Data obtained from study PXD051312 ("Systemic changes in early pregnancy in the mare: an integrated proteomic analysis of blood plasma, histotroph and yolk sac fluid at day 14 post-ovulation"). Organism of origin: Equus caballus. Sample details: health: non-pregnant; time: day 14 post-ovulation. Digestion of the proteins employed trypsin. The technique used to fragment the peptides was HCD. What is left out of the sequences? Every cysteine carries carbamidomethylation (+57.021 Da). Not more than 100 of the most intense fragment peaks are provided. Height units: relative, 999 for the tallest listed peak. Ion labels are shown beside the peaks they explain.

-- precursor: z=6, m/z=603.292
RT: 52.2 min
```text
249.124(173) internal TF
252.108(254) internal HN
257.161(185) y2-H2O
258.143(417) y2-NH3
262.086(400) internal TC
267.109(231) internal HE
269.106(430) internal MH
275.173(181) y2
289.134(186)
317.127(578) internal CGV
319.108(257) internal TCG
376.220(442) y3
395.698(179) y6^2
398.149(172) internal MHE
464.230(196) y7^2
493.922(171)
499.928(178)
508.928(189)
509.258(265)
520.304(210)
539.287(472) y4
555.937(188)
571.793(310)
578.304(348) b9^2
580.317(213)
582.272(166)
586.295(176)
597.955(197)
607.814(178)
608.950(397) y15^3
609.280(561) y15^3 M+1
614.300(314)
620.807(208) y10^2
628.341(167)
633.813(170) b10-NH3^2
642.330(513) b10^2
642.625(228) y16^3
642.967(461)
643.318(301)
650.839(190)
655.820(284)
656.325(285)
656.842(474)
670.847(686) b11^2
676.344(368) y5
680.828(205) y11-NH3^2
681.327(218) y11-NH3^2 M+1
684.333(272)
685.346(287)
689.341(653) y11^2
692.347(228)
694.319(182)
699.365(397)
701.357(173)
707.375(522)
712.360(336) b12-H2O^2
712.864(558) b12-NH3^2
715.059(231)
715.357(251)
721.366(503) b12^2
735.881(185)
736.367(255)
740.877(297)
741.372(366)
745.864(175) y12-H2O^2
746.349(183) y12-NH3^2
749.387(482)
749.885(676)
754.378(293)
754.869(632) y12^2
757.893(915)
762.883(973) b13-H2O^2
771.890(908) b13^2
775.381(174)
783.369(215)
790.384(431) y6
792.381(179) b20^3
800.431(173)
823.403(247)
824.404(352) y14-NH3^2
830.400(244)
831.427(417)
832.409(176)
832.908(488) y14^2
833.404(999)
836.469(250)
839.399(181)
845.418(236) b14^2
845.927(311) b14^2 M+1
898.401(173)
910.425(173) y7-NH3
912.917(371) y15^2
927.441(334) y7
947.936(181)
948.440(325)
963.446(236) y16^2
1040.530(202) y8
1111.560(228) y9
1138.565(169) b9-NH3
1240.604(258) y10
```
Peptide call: LSVDRNRWQQGTTFTCGVMHEALHNHYTQK (confident)
Elemental formula: C155H236N50O47S2
Calculated mass: 3613.7055 Da
Intensity explained: 54%
Bonds covered: 19 of 29
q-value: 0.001